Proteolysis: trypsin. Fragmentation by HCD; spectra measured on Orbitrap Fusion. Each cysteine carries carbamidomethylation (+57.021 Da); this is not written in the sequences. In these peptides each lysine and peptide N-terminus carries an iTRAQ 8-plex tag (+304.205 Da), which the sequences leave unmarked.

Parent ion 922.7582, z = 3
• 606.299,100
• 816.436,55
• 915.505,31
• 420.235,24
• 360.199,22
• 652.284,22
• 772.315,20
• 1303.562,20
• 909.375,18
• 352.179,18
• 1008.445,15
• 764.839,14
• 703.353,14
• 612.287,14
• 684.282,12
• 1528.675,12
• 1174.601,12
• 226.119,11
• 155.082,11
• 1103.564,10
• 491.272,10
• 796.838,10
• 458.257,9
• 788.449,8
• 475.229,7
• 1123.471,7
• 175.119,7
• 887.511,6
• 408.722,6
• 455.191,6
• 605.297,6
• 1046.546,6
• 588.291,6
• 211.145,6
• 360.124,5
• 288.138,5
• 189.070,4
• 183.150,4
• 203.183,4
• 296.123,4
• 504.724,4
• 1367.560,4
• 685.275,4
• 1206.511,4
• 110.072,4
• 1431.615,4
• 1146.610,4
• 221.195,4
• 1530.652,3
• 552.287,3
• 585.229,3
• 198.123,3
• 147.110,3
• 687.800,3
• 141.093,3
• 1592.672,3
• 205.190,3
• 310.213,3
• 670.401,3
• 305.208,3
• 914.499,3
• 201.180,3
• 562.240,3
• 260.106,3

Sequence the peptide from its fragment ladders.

A precursor at m/z 922.7582 with charge 3+ means a neutral mass of 2765.253 Da.

The y-ion series, read from the C-terminus, with a start of 19.018 (water plus a proton):
y1 175.119: +156.101 = R
y3 360.199: +185.080 = tentatively A + N, or G + Q, order unknown
y4 475.229: +115.030 = D
y5 612.287: +137.058 = H
y6 772.315: +160.028 = C(+57.02)
y7 909.375: +137.060 = H
y8 1008.445: +99.070 = V
y9 1123.471: +115.026 = D
y11 1367.560: +244.089 = tentatively D + E, or M(+15.99) + P, order unknown
y 1592.672: +225.112 = tentatively P + Q, order unknown
End of the y ladder to MH+: 1173.59 = an unassigned stretch

The b ladder begins at 1.007 (a proton) and is read from the N-terminus:
b1 420.235: +419.228 = D with the terminal +304.21
b2 491.272: +71.037 = A
b3 606.299: +115.027 = D
b4 703.353: +97.054 = P
b5 816.436: +113.083 = L/I
b6 915.505: +99.069 = V
b7 1046.546: +131.041 = M
b8 1103.564: +57.018 = G
b9 1174.601: +71.037 = A

These singly charged ions give only part of the sequence: DADPLVMGA<225.112><244.089>DVHCHD<185.080>R. Each L may be isoleucine.

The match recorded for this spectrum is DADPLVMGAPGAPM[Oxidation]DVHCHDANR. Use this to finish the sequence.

The gap of 225.112 is PGA, calculated 225.111.
The gap of 244.089 is PM[Oxidation], calculated 244.088.
The gap of 185.080 is AN, calculated 185.080.
The whole peptide comes to 2765.263 Da, against 2765.253 measured.

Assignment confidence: 99%
Peak annotations: imm(H) at 110.072; int PG at 155.082; y(1) at 175.119; int PL-CO at 183.150; int MG at 189.070; int PL at 211.145; int GAP at 226.119; int MGA at 260.106; int VMG at 288.138; int PLV at 310.213; int PM[Oxidation]D at 360.124; y(3) at 360.199; b(1) at 420.235; y(7)(2+) at 455.191; y(4) at 475.229; b(2) at 491.272; y(8)(2+) at 504.724; y(9)(2+) at 562.240; int PGAPM[Oxidation]D at 585.229; b(3)-H2O at 588.291; b(3) at 606.299; y(5) at 612.287; y(11)-CH4SO(2+) at 652.284; y(11)(2+) at 684.282; b(4) at 703.353; y(14)-CH4SO(2+) at 764.839; y(6) at 772.315; a(5) at 788.449; y(14)(2+) at 796.838; b(5) at 816.436; a(6) at 887.511; y(7) at 909.375; b(6) at 915.505; y(8) at 1008.445; b(7) at 1046.546; b(8) at 1103.564; y(9) at 1123.471; a(9) at 1146.610; b(9) at 1174.601; y(10)-CH4SO at 1206.511; y(11)-CH4SO at 1303.562; y(11) at 1367.560; y(13)-CH4SO at 1431.615; y(14)-CH4SO at 1528.675; y(14) at 1592.672